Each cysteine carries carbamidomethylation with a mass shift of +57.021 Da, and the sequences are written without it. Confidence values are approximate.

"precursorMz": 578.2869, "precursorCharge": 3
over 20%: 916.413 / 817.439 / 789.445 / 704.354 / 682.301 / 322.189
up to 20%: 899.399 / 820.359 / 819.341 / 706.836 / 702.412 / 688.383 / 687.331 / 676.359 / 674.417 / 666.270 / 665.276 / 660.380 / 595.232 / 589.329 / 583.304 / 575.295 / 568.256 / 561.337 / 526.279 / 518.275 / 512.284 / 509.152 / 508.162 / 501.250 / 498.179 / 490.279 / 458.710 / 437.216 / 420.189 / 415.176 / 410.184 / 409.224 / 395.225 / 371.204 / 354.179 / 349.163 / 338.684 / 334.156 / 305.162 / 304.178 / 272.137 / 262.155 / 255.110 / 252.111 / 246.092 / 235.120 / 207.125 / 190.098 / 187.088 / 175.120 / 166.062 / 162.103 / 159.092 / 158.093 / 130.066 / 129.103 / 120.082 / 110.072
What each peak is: y1 (175.120) | y2 (322.189) | y3 (437.216) | y4 (568.256) | y5 (682.301) | y6++ (410.184) | y7 (916.413) | y7++ (458.710) | b2 (272.137) | b3 (371.204) | b4 (518.275) | b5 (704.354) | b6 (817.439) | b6++ (409.224) | b8++ (526.279) | b9++ (583.304) | y1-NH3 (158.093) | y2-H2O (304.178) | y2-NH3 (305.162) | y3-NH3 (420.189) | y5-NH3 (665.276) | b2-NH3 (255.110) | b3-NH3 (354.179) | b4-NH3 (501.250) | b5-NH3 (687.331) | a4 (490.279) | a5 (676.359) | a6 (789.445) | internal PH-CO (207.125) | internal PH (235.120) | internal NM (246.092) | internal HN (252.111) | internal FW (334.156) | internal PHN (349.163) | internal HNMD (498.179) | internal RVFW (589.329) | internal PHNMD (595.232) | imm(H) (110.072) | imm(F) (120.082) | imm(W) (159.092)
Best candidate: DRVFWLPHNMDFR (0.99)
Modified residues: none; Molecular formula: C80H113N23O19S; Theoretical neutral mass: 1731.8304 Da; Explained intensity: 83%; Neutral mass: 1731.839 Da; Residues whose order the peaks leave open: D1-R2

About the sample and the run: Species: Homo sapiens. The peptides result from digestion with trypsin. The fragments were produced by HCD.